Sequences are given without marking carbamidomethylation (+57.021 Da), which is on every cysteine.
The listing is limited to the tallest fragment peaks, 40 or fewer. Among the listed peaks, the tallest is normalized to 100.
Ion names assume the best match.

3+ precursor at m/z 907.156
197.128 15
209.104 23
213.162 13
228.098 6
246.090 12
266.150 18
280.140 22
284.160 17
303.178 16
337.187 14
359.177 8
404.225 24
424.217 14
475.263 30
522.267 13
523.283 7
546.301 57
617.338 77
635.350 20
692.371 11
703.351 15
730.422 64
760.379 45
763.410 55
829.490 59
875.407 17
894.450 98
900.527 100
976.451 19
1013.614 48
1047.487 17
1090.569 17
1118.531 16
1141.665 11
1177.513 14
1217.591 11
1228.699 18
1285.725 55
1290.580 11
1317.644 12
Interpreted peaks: {"197.13": "internal PV", "209.10": "b2+", "213.16": "internal VL", "266.15": "internal PVS-H2O", "280.14": "b3+", "284.16": "internal PVS", "303.18": "y3+", "404.23": "y4+", "475.26": "y5+", "522.27": "b5+", "546.30": "y6+", "617.34": "y7+", "635.35": "b6+", "692.37": "b7+", "730.42": "y8+", "763.41": "b8+", "829.49": "y9+", "894.45": "b9+", "900.53": "y10+", "1013.61": "y11+", "1090.57": "b11+", "1141.67": "y12+", "1228.70": "y13+", "1285.73": "y14+"}
Putative peptide: AHALELGAMPVSASVGSQIAVLAAATGAR 0.99
Modified residues: none
Elemental formula: C117H199N35O37S
Probable second peptide in the scan: NMITGAAQM(+15.99)DGAILVVAATDGPMAQTR (3+, m/z 907.11): b2+ 246.09, b3+ 359.18, y6+ 703.35, y7+ 760.38, y8+ 875.41, y9+ 976.45, y10+ 1047.49, y11+ 1118.53, y12+ 1217.59, b13+ 1290.58

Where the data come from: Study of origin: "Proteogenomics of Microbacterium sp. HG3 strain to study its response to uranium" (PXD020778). Sampled organism(s): Microbacterium sp. Conditions of this sample: strain: HG3. Cleavage enzyme: trypsin. The instrument was Q Exactive HF.